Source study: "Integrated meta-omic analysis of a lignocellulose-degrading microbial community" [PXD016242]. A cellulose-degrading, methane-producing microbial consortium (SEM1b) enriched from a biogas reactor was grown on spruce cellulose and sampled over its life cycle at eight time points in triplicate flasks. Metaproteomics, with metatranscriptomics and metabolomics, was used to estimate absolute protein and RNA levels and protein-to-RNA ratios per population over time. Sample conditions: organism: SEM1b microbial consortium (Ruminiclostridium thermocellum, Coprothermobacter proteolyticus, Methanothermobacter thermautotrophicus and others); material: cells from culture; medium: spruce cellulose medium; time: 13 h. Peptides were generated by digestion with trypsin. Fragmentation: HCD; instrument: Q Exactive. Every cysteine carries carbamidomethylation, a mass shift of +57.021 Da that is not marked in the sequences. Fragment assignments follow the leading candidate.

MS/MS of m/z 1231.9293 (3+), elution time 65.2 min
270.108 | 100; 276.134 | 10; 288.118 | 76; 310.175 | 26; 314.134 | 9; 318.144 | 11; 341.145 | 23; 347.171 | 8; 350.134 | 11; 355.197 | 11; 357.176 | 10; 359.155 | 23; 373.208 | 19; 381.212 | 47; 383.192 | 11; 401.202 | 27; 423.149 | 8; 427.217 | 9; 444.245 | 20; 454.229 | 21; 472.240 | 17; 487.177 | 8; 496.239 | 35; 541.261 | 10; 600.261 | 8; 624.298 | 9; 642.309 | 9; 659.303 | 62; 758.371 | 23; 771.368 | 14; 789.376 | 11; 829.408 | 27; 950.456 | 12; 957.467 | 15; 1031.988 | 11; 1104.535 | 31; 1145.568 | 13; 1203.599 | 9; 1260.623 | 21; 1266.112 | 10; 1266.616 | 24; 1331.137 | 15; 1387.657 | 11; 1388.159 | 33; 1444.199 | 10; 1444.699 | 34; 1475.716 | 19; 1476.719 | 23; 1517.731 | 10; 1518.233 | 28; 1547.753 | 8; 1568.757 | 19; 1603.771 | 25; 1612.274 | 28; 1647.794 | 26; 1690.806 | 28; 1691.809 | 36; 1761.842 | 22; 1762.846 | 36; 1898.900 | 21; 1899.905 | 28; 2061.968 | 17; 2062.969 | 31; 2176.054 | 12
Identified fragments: b3-H2O 270.108 | internal-FQ 276.134 | b3 288.118 | y2 310.175 | internal-FQA 347.171 | internal-YDA 350.134 | internal-LN[Deamidated]Q 357.176 | a4 373.208 | y3 381.212 | b4-H2O 383.192 | b4 401.202 | a5 444.245 | b5-H2O 454.229 | b5 472.240 | y4 496.239 | b6-H2O 541.261 | b7-H2O 642.309 | y5 659.303 | y6 758.371 | b8-H2O 789.376 | y7 829.408 | y8 957.467 | y9 1104.535 | y10 1203.599 | y11 1260.623 | y25 2+ 1266.112 | y25 2+ 13C 1266.616 | y27 2+ 1387.657 | y27 2+ 13C 1388.159 | y28 2+ 1444.199 | y14 1475.716 | y14 13C 1476.719 | y29 2+ 1517.731 | b31 2+ 1518.233 | y16 1603.771 | y17 1690.806 | y17 13C 1691.809 | y18 1761.842 | y18 13C 1762.846 | y19 1898.900 | y19 13C 1899.905 | y20 2061.968 | y20 13C 2062.969
Ranked matches: {"GTEIASTFLN[Deamidated]QGADIIYHASGASGAGVFQAVYDAYK": 0.50, "GTEIASTFLNQ[Deamidated]GADIIYHASGASGAGVFQAVYDAYK": 0.45}
These differ only in where the modification sits.
Organism: Coprothermobacter proteolyticus